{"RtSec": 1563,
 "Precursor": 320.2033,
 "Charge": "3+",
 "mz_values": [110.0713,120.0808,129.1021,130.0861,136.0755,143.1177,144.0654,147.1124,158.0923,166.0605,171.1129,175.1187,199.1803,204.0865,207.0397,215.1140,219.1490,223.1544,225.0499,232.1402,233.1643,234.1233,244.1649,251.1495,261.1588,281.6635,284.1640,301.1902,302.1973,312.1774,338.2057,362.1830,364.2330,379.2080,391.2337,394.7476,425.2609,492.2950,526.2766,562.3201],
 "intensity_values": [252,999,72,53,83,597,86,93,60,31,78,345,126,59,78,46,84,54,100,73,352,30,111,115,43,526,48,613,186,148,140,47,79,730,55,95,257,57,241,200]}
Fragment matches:
y1	175.1187
y2	312.1774
y3	425.2609
y4	562.3201
y4^2	281.6635
y5^2	338.2057
y6^2	394.7476
b2	171.1129
y1-NH3	158.0923
a2	143.1177
LLH internal	364.2330
imm(H)	110.0713
Top candidate: GLLLHIHR
Assignment confidence: 99%
Mods: none; Precursor error: +0.9 ppm; Explained intensity: 37%; Bond coverage: 6 of 7; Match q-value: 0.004; Taxon: Arabidopsis thaliana; Measured neutral mass: 957.588 Da; Peptide ends: one end was not made by the enzyme

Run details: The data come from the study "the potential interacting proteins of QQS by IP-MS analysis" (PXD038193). Sample origin: Arabidopsis thaliana. Recorded for this sample: material: anthers; time: flower stage 12-15; genotype: wild type; extract: anti-FLAG immunoprecipitation. Proteins were subjected to digestion with trypsin. The spectra come from LTQ, and fragmentation was by HCD.